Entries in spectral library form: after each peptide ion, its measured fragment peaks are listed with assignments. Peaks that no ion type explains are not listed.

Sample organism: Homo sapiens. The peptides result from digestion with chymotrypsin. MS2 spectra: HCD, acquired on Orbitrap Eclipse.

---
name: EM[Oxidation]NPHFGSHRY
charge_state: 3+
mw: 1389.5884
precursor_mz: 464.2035
mass: [120.080,136.075,182.081,213.087,259.075,338.184,383.686,452.215,475.242,500.742,562.271,619.296,766.364,903.426]
RelativeIntensity: [25,34,17,12,24,13,12,58,10,28,12,66,100,17]
annotation: ["Imm-F","Imm-Y","y1","b2-CH4SO","b2-H2O","y2","y6++","y7++","y3","y8++","y4","y5","y6","y7"]
Reliability: 0.99

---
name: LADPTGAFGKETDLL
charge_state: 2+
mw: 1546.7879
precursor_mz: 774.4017
mass: [120.080,132.101,157.133,185.128,245.185,300.155,327.164,330.167,474.234,590.296,624.825,625.327,626.310,718.391,922.486,993.518,1050.546,1151.603,1248.644,1249.642,1363.689]
RelativeIntensity: [43,22,60,86,46,100,40,28,27,43,35,48,45,40,73,27,96,38,72,75,28]
annotation: ["Imm-F","y1","a2","b2","y2","b3","int. PTGA","int. TDL","int. PTGAF","y5","y12++","y12++ isotope","b7","y6","y8","y9","y10","y11","y12","y12 isotope","y13"]
Reliability: 0.99

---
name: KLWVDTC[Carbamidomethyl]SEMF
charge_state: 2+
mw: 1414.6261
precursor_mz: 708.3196
mass: [120.080,159.091,166.086,297.127,316.150,428.265,527.334,642.360,903.451,972.465,990.469,1091.524,1101.507,1119.514,1250.563]
RelativeIntensity: [88,12,65,38,28,15,24,21,22,23,23,20,21,100,21]
annotation: ["Imm-F","Imm-W","y1","y2","int. VDT","b3","b4","b5","b7","b8-H2O","b8","a9","b9-H2O","b9","b10"]
Reliability: 0.99

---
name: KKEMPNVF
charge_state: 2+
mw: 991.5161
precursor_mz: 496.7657
mass: [120.080,166.086,257.197,265.156,311.172,356.179,364.692,386.240,405.711,414.229,517.279,711.353,728.378,799.447,827.443]
RelativeIntensity: [74,84,25,15,29,48,12,11,11,16,41,19,100,12,30]
annotation: ["Imm-F","y1","b2","y2","int. PNV","b6-NH3++","b6++","b3","b7-NH3++","b7++","b4","b6-NH3","b6","a7","b7"]
Reliability: 0.99